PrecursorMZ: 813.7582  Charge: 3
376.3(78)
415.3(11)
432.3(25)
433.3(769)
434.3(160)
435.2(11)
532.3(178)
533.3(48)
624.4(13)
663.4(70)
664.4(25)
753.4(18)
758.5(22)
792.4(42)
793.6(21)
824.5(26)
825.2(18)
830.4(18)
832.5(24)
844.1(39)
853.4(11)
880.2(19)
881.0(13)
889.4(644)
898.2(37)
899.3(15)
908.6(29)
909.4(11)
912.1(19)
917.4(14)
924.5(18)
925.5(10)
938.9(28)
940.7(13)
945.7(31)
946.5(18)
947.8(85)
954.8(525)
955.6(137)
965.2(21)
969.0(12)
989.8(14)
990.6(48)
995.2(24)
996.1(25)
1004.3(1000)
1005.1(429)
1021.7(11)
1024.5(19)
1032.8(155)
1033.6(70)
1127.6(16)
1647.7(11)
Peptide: AINVLLEGNPDTHSWEMVGK[TMT6plex]
Probability: 99%
Mods: a TMT 6/10/11-plex tag on K20
Elemental formula: C105[13C]4H172N27[15N]O33S
Precursor error: +2.5 ppm
Explained intensity: 74%
Cleavages seen: 9 of 19
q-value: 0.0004
Order taken from the database: A1-L5, G8-N9, P10-W15
Fragment annotation:
b18^2	1004.3
y2	433.3
b16^2	889.4
b17^2	954.8
y3	532.3
y2 13C	434.3
b19^2	1032.8
y1	376.3
y4	663.4
y13^2	844.1
y14^2	908.6
b15^2	824.5
y4 13C	664.4
y11^2	758.5
y15^2	965.2
b9	924.5
b7	753.4
b6	624.4
b15	1647.7
b9 13C	925.5

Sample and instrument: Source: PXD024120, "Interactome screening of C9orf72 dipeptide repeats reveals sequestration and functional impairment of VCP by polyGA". The biological source of the sample is Homo sapiens. The study maps the proximity interactomes of the five C9orf72 dipeptide repeat proteins (polyGA, polyGR, polyPR, polyPA, polyGP; 125 repeats) fused to BioID2 and overexpressed in HEK293T cells, compared with BioID2 alone. Biotinylated proteins were pulled down with streptavidin and quantified in triplicate by TMT multiplexing, and the polyGA–VCP interaction was followed up. Enzymatic digestion was performed using trypsin. Measured on Orbitrap Fusion Lumos (CID). Fragments were measured at unit resolution, so match them within 0.5 m/z.